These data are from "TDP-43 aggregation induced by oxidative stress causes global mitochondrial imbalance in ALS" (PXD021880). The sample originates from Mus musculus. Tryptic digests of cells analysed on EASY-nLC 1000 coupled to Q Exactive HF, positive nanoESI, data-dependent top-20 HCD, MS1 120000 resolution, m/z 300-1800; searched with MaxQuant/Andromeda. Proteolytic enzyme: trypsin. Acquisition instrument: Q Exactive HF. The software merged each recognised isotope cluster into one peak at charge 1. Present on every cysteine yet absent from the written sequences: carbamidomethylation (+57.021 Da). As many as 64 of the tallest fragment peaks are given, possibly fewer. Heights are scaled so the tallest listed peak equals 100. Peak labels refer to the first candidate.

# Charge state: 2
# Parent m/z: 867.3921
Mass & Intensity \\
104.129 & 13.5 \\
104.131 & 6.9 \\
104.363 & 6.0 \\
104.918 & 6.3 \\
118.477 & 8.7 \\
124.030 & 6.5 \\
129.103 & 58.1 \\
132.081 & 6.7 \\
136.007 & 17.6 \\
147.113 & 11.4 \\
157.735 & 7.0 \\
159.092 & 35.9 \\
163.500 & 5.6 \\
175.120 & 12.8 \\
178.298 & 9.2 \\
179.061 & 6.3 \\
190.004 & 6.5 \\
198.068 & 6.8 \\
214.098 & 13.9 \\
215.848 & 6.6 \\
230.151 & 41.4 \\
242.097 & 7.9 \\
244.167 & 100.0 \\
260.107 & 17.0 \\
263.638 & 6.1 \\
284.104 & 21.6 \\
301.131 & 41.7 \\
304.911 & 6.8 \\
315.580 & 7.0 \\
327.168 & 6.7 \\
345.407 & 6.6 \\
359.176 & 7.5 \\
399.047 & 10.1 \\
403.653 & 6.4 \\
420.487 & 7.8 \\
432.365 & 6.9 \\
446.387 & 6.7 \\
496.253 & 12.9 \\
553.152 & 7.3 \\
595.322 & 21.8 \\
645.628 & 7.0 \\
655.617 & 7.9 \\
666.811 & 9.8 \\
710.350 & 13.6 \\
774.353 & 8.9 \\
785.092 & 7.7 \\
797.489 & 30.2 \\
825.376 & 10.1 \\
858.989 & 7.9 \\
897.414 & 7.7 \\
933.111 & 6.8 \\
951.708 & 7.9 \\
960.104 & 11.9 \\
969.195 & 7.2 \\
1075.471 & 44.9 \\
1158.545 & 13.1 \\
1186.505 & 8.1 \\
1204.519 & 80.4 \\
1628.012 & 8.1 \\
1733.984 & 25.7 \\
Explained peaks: 175.12 y_1 +R; 496.25 y_4 +SSF; 595.32 y_5 +V; 710.35 y_6 +D; 825.38 y_7 +D; 1075.47 y_9 +SY; 1204.52 y_10 +E; 666.81 y_11²⁺ +K; 774.35 y_13²⁺ +NT; 301.13 b_2 +WN; 1186.51 y_10-H2O; 284.10 b_2-NH3; 159.09 imm. W
Proposed peptide: WNTKESYDDVSSFR (confidence 0.99)
Mods: none
Formula: C76H108N20O27
Calculated monoisotopic mass: 1732.7693 Da
Precursor error: +0.2 ppm
Backbone bonds with an ion: 10 of 13
Observed mass: 1732.770 Da